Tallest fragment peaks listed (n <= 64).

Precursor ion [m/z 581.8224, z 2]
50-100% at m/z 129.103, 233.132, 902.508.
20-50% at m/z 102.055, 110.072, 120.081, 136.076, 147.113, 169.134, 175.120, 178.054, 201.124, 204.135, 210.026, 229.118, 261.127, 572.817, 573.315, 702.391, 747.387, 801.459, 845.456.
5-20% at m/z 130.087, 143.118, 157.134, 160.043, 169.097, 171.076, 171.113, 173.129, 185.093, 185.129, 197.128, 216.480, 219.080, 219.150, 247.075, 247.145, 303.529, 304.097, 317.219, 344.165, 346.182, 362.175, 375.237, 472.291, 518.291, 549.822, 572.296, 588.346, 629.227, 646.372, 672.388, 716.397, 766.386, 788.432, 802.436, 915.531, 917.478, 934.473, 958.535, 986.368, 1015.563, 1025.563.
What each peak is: {"y1": 175.120, "y3": 375.237, "y5": 588.346, "y6": 702.391, "y7": 801.459, "y8": 902.508, "b2": 261.127, "b3": 362.175, "b2-CH4SO": 197.128, "b3-H2O": 344.165, "a2": 233.132, "prec-CH4SO++": 549.822, "prec-H2O++": 572.817}
Shortlist:
#1 M[Oxidation]ITVNNVSLR (90%)
Modifications: oxidation on M1
Calculated mass: 1161.6176 Da
Matched intensity: 34%
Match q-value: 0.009

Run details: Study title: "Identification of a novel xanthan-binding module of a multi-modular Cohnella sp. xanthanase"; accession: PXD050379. Sampled organism(s): Cohnella sp. The sample: strain: 56 VKM B-36720; genome: JAZDQE000000000; material: culture supernatant (secretome); extract: in-gel tryptic digest. The proteins had been digested by trypsin. Spectra were acquired by HCD fragmentation; the instrument was Q Exactive HF.